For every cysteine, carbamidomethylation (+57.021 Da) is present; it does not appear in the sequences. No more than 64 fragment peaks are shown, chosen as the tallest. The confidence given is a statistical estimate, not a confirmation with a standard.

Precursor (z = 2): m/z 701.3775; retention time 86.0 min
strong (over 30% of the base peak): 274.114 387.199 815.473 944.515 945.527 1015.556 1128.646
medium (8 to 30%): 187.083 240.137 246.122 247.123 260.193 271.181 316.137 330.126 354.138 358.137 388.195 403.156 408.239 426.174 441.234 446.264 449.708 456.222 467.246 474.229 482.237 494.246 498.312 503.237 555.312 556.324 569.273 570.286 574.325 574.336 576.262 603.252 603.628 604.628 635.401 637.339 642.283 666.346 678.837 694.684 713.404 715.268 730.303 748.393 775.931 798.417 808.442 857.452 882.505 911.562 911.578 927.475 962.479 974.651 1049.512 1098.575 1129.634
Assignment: SWLAELQQWLK - secure, 99%
PTMs: none | Elemental formula: C67H100N16O17 | Error: -3.4 ppm | Explained intensity: 40% | Backbone bonds with an ion: 6 of 10 | From protein: Monocyte differentiation antigen CD14 (CD14, P08571) | Location: 159-169 | Neutral mass: 1400.740 Da | Residues whose order the peaks leave open: S1-W2, L6-Q7, Q8-W9, L10-K11
Fragment annotation: 246.122 (a2) | 260.193 (y2) | 274.114 (b2) | 387.199 (b3) | 408.239 (y6++) | 556.324 (y4-H2O) | 569.273 (b5-H2O) | 574.336 (y4) | 815.473 (y6) | 927.475 (y7-NH3) | 944.515 (y7) | 1015.556 (y8) | 1128.646 (y9)

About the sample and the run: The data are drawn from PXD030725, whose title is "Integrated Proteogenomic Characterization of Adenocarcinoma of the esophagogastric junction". The sample under study is from Homo sapiens. Sample details: material: esophagogastric junction tissue. The proteins underwent trypsin digestion. Source instrument: autoflex.